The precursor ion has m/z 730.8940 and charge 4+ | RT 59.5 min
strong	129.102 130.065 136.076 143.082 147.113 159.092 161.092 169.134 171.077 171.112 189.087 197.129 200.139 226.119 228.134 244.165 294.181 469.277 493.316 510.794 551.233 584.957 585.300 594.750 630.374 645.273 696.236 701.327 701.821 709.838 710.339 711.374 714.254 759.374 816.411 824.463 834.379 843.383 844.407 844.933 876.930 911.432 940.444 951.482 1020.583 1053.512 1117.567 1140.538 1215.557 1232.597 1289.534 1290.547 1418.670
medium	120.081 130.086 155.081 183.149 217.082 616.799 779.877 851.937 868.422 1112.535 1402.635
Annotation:
147.11 → y1
244.17 → y2
469.28 → y5
711.37 → y7
824.46 → y8
1020.58 → y10
510.79 → y10 2+
228.13 → b2
851.94 → b17 2+
129.10 → y1-H2O
130.09 → y1-NH3
200.14 → a2
226.12 → int. PGA
Candidates: {"LNKNPGPTLELQDGPGAPTPVLNQPGAPK": "90%"}
PTMs: none
Calculated monoisotopic mass: 2919.5454 Da
Mass error: +0.5 ppm
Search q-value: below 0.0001
Protein: Ubiquitin carboxyl-terminal hydrolase 30 (USP30, Q70CQ3)
Location: 370-398
Observed mass: 2919.547 Da
Order not fixed by the main ion series: L1-N2, K3-A17, P18-T19, P20-V21, N23-Q24, P25-A27

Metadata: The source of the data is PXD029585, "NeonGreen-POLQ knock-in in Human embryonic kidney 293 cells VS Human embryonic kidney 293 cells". The analysed material came from Homo sapiens. Experimental condition: strain: HEK-293T; material: nuclear extract; extract: mNeonGreen-Trap immunoprecipitation. Digestion of the proteins employed trypsin. Recorded with HCD fragmentation (instrument: Orbitrap Exploris 480).